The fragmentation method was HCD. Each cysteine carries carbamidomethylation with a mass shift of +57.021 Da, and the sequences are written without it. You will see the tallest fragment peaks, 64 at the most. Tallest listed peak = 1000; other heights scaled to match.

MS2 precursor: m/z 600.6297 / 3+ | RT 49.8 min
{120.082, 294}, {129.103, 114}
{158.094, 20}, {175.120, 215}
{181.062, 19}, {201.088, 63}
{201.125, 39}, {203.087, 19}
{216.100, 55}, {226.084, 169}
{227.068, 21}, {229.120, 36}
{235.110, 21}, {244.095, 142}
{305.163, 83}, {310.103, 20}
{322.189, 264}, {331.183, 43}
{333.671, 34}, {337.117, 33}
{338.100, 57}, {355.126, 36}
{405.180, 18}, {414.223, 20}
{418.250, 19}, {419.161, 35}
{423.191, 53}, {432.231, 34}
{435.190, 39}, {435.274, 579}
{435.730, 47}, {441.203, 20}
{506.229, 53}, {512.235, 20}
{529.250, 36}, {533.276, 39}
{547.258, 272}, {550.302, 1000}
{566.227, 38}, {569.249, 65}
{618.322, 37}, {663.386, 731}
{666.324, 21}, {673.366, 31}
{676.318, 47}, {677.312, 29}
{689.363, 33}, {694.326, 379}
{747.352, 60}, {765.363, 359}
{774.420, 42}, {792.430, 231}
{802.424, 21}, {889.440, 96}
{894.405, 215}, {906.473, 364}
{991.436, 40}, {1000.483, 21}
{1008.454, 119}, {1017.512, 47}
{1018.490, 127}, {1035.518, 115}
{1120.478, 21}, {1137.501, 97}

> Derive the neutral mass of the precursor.
1798.867 Da, calculated as (m/z − 1.00728) × 3.

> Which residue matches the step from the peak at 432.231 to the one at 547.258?
The gap amounts to 115.027; the matching residue is aspartate (D) at residue mass 115.027.

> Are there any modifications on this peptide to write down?
None.

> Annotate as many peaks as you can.
m/z 175.120: y1
m/z 322.189: y2
m/z 435.274: y3
m/z 550.302: y4
m/z 663.386: y5
m/z 792.430: y6
m/z 906.473: y7
m/z 1035.518: y8
m/z 331.183: b3
m/z 432.231: b4
m/z 547.258: b5
m/z 694.326: b6
m/z 765.363: b7
m/z 894.405: b8
m/z 1008.454: b9
m/z 1137.501: b10
m/z 569.249: b10 2+
m/z 158.094: y1-NH3
m/z 305.163: y2-NH3
m/z 418.250: y3-NH3
m/z 533.276: y4-NH3
m/z 774.420: y6-H2O
m/z 889.440: y7-NH3
m/z 1017.512: y8-H2O
m/z 1018.490: y8-NH3
m/z 414.223: b4-H2O
m/z 529.250: b5-H2O
m/z 676.318: b6-H2O
m/z 747.352: b7-H2O
m/z 1120.478: b10-NH3
m/z 201.088: int(AE)
m/z 201.125: int(LD-CO)
m/z 203.087: int(MA)
m/z 216.100: int(EN-CO)
m/z 226.084: int(EN-H2O)
m/z 229.120: int(LD)
m/z 244.095: int(EN)
m/z 419.161: int(MATD)
m/z 435.190: int(ATDF)
m/z 120.082: imm F

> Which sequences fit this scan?
1. KMATDFAENELDLFR - 0.99

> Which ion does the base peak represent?
m/z 550.302 represents y4, namely the last 4 residues (DLFR), charge 1+.